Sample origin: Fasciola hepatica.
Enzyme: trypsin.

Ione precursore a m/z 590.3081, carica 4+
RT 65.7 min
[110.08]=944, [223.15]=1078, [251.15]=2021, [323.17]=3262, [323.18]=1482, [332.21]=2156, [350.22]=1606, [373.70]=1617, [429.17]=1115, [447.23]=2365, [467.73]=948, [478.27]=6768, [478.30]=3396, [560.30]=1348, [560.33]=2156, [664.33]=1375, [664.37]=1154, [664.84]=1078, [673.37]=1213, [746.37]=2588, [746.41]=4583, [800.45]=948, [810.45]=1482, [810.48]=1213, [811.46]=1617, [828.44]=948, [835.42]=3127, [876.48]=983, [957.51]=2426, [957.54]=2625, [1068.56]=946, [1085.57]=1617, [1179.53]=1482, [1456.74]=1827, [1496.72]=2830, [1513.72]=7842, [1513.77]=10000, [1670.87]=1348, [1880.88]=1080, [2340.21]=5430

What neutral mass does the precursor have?
In daltons, 2357.203, from (m/z − 1.00728) × 4.

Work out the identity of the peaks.
y4 at 447.23, y5 +L at 560.30, y7 +HL at 810.45, y8 +F at 957.54, y9 +Q at 1085.57, y12 +ENQ at 1456.74, y13 +G at 1513.77, y15²⁺ +GV at 835.42, b2 +HL at 251.15, b3 +V at 350.22, b4 +Q at 478.27, b7 +PNG at 746.41, b7²⁺ at 373.70, y9-NH3 at 1068.56, y13-NH3 at 1496.72, b3-H2O at 332.21, b8-NH3 at 828.44, internal GENQ at 429.17

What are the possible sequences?
- HLVQPNGVGENQQFHLLSGQR: 99%

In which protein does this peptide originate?
Copper transport protein (D915_007369, A0A4E0RMP6), residues 112 to 132.